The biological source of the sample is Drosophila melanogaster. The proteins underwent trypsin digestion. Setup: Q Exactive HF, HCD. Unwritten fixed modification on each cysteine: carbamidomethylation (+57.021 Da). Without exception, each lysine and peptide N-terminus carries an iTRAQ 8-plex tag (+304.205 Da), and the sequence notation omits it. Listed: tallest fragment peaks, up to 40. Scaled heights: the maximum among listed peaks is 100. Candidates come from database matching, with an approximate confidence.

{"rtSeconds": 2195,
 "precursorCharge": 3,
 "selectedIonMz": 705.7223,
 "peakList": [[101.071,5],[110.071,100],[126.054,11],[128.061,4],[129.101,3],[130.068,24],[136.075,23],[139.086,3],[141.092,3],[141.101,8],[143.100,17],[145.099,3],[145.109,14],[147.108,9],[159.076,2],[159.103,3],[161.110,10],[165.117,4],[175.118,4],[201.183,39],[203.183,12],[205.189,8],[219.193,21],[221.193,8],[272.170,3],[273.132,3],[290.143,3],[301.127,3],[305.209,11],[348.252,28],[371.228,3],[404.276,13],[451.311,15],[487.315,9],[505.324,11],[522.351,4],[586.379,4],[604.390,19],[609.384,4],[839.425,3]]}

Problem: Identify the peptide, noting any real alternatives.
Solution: VTVHYTGTLDDGTK
Conf.: secure

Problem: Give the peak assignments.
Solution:
110.071 immonium H
136.075 immonium Y
159.076 int TG
273.132 int HY-28
301.127 int HY
305.209 intact tag
371.228 b4^2
404.276 b1
451.311 y1
487.315 b2-18
505.324 b2
586.379 b3-18
604.390 b3
609.384 y3
839.425 y5

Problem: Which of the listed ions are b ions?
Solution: b1, b2, b3 and b4.

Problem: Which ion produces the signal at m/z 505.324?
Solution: Assignment for m/z 505.324: b2, i.e. the first 2 residues (VT), charge 1+.

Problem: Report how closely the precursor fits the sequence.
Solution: The calculated m/z equals 705.7229; accordingly, the error equals -0.9 ppm.